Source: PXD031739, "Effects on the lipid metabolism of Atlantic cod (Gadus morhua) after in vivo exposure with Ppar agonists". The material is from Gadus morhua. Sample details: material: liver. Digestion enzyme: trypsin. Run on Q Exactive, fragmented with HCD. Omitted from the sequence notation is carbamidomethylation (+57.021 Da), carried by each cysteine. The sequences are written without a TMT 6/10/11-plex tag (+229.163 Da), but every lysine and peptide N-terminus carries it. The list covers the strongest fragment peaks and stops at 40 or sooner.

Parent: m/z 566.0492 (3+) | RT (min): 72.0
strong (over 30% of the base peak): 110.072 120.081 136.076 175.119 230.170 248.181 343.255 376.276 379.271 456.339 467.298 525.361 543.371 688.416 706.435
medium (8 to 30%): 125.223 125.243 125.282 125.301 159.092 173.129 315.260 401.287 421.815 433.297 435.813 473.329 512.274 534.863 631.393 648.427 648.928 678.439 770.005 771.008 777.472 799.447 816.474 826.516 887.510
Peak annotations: 175.119: y(1) +R, 401.287: y(3) +LL, 826.516: y(7), 379.271: b(3)^2 +KLG, 435.813: b(4)^2 +L, 534.863: b(6)^2 +PT, 648.427: b(8)^2 +LN, 230.170: tag ion, 648.928: b(8)^2 13C
Peptide: KLGLPTLNLLR (confidence 0.90)
PTMs: only the fixed ones | Mass error: +4.8 ppm | Intensity explained: 20% | Cleavages seen: 5 of 10 | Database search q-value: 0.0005 | Taxon: Gadus morhua | Neutral mass: 1695.126 Da | Residues whose order the peaks leave open: K1-G3, P5-T6, L7-N8